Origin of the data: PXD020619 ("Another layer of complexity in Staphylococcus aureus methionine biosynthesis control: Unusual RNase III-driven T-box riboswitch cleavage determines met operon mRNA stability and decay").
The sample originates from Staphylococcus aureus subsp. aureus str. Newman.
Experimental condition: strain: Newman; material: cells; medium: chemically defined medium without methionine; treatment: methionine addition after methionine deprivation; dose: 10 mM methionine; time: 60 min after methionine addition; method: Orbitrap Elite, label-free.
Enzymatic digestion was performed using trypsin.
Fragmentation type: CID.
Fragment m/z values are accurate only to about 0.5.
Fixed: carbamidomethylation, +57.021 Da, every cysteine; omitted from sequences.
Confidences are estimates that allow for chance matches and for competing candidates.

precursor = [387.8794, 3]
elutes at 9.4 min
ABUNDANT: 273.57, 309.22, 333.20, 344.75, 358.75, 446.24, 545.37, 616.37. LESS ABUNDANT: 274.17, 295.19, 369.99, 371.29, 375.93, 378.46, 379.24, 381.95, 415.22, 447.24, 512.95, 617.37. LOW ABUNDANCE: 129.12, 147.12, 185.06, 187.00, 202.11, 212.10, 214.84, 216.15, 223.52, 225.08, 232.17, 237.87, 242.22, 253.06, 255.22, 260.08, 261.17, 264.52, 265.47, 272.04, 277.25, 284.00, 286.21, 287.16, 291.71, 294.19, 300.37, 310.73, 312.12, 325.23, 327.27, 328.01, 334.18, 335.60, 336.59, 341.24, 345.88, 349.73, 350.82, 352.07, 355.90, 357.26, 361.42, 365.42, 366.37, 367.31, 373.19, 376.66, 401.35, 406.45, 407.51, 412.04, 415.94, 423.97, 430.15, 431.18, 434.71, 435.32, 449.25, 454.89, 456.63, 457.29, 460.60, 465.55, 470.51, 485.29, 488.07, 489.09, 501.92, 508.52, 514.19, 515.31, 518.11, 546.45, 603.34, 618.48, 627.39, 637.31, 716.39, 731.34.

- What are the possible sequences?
  HRHDAVLTGR (confidence 99%)

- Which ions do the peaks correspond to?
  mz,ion
232.17,y2
273.57,y5^2 or b4^2
294.19,b2
333.20,y3
349.73,b6-H2O^2
358.75,b6^2
381.95,parent-H2O^3
415.22,b7^2
431.18,b3
446.24,y4
447.24,y4+i
512.95,y9^2
545.37,y5
546.45,y5+i
616.37,y6
716.39,b6
731.34,y7

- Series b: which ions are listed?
  b2, b3, b6 and b7.

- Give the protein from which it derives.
  Riboflavin biosynthesis protein RibD (ribD, A0A0H3K8V2), residues 180 to 189.

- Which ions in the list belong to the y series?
  y2, y3, y4, y5, y6, y7 and y9.